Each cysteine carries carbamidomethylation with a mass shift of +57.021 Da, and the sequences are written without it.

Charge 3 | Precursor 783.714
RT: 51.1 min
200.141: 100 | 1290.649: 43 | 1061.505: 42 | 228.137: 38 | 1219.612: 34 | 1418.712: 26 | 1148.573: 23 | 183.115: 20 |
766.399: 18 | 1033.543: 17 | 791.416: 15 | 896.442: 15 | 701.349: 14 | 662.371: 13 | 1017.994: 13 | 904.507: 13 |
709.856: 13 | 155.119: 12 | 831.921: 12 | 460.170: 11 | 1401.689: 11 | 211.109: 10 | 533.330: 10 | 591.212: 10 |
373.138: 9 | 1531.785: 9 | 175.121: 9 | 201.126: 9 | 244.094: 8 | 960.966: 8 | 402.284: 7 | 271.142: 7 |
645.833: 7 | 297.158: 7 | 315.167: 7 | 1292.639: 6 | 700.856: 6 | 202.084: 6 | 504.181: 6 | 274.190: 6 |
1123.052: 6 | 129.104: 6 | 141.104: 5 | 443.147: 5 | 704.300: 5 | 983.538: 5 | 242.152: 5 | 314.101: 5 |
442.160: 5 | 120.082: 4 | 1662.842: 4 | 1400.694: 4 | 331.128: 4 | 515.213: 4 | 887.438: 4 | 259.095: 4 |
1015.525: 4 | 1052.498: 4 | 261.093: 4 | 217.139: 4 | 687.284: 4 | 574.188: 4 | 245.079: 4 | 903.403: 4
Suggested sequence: NLSNEEMIQAADELEEMKRV
Probability: 0.99
Elemental formula: C96H161N27O37S2
Monoisotopic mass: 2348.0988 Da
Explained intensity: 87%
Bonds covered: 17 of 19
Protein: Transcription elongation factor A protein-like 1 (TCEAL1, Q15170)
Neutral mass: 2348.120 Da
Fragment assignments: 183.12 = internal LS-H2O, 200.14 = a2, 201.13 = internal LS, 202.08 = internal SN, 211.11 = b2-NH3, 228.14 = b2, 242.15 = internal IQ, 244.09 = internal NE, 245.08 = internal DE, 259.10 = internal EE, 261.09 = internal EM, 271.14 = internal QAA, 274.19 = y2, 297.16 = b3-H2O, 315.17 = b3, 331.13 = internal SNE, 373.14 = internal NEE, 402.28 = y3, 460.17 = internal SNEE, 504.18 = internal NEEM, 533.33 = y4, 645.83 = y11(2+), 662.37 = y5, 700.86 = y12-H2O(2+), 701.35 = y12-NH3(2+), 709.86 = y12(2+), 766.40 = y13(2+), 791.42 = y6, 831.92 = y14(2+), 887.44 = y15-H2O(2+), 896.44 = y15(2+), 904.51 = y7, 960.97 = y16(2+), 1015.53 = y8-H2O, 1017.99 = y17(2+), 1033.54 = y8, 1052.50 = y18-H2O(2+), 1061.51 = y18(2+), 1148.57 = y9, 1219.61 = y10, 1290.65 = y11, 1400.69 = y12-H2O, 1401.69 = y12-NH3, 1418.71 = y12, 1531.79 = y13, 1662.84 = y14

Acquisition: In terms of species, the sample is from Homo sapiens. The fragmentation method was HCD.